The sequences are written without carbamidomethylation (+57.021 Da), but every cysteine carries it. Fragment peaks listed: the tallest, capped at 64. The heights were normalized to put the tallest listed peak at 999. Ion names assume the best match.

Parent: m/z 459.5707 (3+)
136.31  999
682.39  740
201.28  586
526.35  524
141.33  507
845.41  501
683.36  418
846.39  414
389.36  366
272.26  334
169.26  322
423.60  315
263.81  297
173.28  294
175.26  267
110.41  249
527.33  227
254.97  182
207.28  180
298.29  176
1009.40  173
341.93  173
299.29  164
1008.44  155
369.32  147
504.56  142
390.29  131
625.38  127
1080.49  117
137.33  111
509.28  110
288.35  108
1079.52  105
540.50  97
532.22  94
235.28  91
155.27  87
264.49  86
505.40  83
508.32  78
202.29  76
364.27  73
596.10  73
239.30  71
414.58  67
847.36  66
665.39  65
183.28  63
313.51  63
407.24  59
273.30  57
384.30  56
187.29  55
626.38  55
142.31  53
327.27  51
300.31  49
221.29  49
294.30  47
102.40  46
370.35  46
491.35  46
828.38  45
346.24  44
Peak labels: 175.26 (y1 +R), 288.35 (y2 +L), 389.36 (y3 +T), 526.35 (y4 +H), 263.81 (y4++), 625.38 (y5 +V), 313.51 (y5++), 682.39 (y6 +G), 341.93 (y6++), 845.41 (y7 +Y), 423.60 (y7++), 1008.44 (y8 +Y), 1079.52 (y9 +A), 540.50 (y9++), 169.26 (b2 +PA), 298.29 (b3 +E), 369.32 (b4 +A), 532.22 (b5 +Y), 508.32 (y4-H2O), 596.10 (y10-H2O++), 141.33 (a2), 110.41 (immonium H), 136.31 (immonium Y), 370.35 (b4 isotope), 390.29 (y3 isotope), 527.33 (y4 isotope), 626.38 (y5 isotope), 683.36 (y6 isotope)
Assignment: PAEAYYGVHTLR 0.99
Theoretical neutral mass: 1375.6884 Da
Mass error: +1.3 ppm
Matched intensity: 63%
Backbone bonds with an ion: 10 of 11
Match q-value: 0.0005
Precursor neutral mass: 1375.690 Da
Cleavage: one end was not made by the enzyme

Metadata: Organism of origin: Salmonella phage SPN3US. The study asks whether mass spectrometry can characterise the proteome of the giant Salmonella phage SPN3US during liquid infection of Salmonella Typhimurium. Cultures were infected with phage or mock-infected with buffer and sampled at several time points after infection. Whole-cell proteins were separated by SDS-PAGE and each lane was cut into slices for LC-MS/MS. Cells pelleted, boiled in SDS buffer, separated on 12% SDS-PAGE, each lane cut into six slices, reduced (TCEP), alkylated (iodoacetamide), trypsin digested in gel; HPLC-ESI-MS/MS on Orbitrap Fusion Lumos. Experimental condition: material: cells; medium: M9CA medium with glucose. Peptides were produced with trypsin as the protease. The instrument in this experiment was Orbitrap Fusion Lumos. MS2 resolution: low (0.5 m/z tolerance).